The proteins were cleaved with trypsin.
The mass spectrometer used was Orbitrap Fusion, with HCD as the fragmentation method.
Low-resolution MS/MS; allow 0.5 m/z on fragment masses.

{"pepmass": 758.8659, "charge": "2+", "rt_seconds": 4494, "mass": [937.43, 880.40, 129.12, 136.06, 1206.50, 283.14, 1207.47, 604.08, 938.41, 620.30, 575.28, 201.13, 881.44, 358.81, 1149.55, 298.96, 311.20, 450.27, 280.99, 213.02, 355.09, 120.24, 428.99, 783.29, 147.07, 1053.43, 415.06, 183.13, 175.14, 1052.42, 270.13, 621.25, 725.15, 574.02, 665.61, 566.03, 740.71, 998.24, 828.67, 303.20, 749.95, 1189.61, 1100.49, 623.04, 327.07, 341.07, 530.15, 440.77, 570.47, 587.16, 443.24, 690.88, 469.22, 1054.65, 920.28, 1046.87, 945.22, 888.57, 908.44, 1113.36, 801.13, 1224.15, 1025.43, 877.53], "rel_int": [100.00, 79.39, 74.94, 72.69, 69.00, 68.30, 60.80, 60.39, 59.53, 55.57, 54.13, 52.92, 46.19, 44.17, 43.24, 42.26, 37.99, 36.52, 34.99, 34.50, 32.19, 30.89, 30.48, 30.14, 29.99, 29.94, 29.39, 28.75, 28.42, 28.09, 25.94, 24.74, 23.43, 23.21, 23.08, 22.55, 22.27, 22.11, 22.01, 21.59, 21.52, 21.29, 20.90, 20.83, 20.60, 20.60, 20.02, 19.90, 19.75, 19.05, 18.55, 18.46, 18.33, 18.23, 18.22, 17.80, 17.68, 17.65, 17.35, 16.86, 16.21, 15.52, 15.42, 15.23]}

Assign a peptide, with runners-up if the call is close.
FYGPDGPYGIFAGR (prob. 95%)

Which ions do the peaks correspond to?
| m/z | ion |
|---|---|
| 937.43 | y9 |
| 880.40 | y8 |
| 136.06 | imm Y |
| 1206.50 | y12 |
| 283.14 | a2 |
| 1207.47 | y12 iso1 |
| 604.08 | y12^2 |
| 938.41 | y9 iso1 |
| 620.30 | y6 |
| 575.28 | y11^2 |
| 881.44 | y8 iso1 |
| 1149.55 | y11 |
| 311.20 | b2 |
| 450.27 | y4 |
| 783.29 | y7 |
| 175.14 | y1 |
| 1052.42 | y10 |
| 621.25 | y6 iso1 |
| 303.20 | y3 |
| 749.95 | precursor-H2O^2 |
| 440.77 | y8^2 |
| 469.22 | y9^2 |